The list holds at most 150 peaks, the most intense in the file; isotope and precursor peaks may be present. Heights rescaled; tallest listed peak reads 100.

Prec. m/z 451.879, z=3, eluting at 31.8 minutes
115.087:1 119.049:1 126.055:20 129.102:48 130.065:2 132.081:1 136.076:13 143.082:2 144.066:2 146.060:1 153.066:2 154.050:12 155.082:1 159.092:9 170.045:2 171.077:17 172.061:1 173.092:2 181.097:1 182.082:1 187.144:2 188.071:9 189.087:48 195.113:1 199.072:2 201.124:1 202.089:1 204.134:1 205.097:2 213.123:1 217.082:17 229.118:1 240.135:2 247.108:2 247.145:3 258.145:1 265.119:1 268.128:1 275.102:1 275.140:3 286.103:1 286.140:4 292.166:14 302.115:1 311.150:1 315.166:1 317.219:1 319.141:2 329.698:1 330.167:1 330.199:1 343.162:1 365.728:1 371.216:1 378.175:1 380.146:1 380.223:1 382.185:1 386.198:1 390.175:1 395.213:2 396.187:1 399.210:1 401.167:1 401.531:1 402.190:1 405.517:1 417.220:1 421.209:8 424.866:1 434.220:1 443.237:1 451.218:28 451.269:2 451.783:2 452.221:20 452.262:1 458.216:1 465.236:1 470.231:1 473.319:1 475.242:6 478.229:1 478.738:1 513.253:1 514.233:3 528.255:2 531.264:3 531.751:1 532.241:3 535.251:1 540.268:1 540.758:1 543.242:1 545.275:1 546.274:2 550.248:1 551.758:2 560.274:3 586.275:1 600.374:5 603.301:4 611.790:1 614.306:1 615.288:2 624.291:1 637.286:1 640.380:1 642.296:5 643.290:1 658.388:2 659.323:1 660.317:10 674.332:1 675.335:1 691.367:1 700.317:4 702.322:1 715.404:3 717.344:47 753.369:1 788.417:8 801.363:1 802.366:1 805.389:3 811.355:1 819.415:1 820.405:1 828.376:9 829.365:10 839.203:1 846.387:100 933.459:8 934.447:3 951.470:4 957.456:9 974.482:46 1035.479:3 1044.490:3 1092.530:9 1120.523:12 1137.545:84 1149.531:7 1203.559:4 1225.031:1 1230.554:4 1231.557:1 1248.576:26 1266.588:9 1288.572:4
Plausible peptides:
* SEYKEGGQRNW, 99%
Modified residues: none
Formula: C58H84N18O20
Observed mass: 1352.615 Da
Stretches of unproven order: none
Annotation:
- 136.076: imm(Y)
- 159.092: imm(W)
- 189.087: a2
- 199.072: b2-H2O
- 205.097: y1
- 217.082: b2
- 240.135: int. KE-H2O
- 258.145: int. KE
- 292.166: int. YK
- 302.115: y2-NH3
- 315.166: int. KEG
- 319.141: y2
- 380.146: b3
- 399.210: int. QRN
- 421.209: int. EYK
- 458.216: y3-NH3
- 475.242: y3
- 478.229: int. YKEG
- 478.738: y8-H2O++
- 550.248: int. EYKE
- 560.274: y9-H2O++
- 586.275: y4-NH3
- 603.301: y4
- 637.286: b5
- 643.290: y5-NH3
- 660.317: y5
- 700.317: y6-NH3
- 717.344: y6
- 828.376: y7-H2O
- 829.365: y7-NH3
- 846.387: y7
- 957.456: y8-NH3
- 974.482: y8
- 1035.479: b9
- 1120.523: y9-NH3
- 1137.545: y9
- 1149.531: b10
- 1248.576: y10-H2O
- 1266.588: y10

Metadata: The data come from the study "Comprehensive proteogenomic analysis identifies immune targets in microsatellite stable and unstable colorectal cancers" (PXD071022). The biological source of the sample is Homo sapiens. Protease digestion: not performed. The data come from Orbitrap Ascend.